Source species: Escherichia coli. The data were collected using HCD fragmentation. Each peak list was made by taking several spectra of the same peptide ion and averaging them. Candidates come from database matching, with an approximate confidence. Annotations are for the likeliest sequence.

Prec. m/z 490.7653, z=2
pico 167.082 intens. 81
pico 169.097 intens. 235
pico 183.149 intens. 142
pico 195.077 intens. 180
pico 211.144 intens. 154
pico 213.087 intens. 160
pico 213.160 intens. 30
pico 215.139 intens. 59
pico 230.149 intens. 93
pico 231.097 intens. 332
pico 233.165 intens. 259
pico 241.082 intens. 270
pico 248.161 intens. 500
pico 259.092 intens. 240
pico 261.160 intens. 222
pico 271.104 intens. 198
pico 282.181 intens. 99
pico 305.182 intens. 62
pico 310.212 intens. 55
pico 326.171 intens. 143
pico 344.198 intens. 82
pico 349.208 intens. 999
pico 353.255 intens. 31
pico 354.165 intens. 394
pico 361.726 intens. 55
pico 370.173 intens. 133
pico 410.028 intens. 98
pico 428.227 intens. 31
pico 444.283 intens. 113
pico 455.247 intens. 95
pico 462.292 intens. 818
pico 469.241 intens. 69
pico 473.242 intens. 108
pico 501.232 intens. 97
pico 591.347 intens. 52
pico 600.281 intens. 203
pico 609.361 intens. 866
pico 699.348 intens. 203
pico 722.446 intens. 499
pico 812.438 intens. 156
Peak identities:
169.097,b2
699.348,y6
600.281,y5
271.104,y2
812.438,y7
370.173,y3
282.181,b3
455.247,y8²⁺
469.241,y4
What it could be: {"APLVMVVDH": "99%"}
Modifications: none
Calculated monoisotopic mass: 979.5161 Da
Share of listed intensity explained: 16%
Bonds covered: 7 of 8
Protein match: NADH-quinone oxidoreductase subunit G (nuoG, P33602)
Protein positions: 587-595
Order not fixed by the main ion series: D8-H9
Likely co-fragmented peptide: EELFITTK (2+), giving y2 248.161, b2 259.092, y3 349.208, y4 462.292, y5 609.361, y6 722.446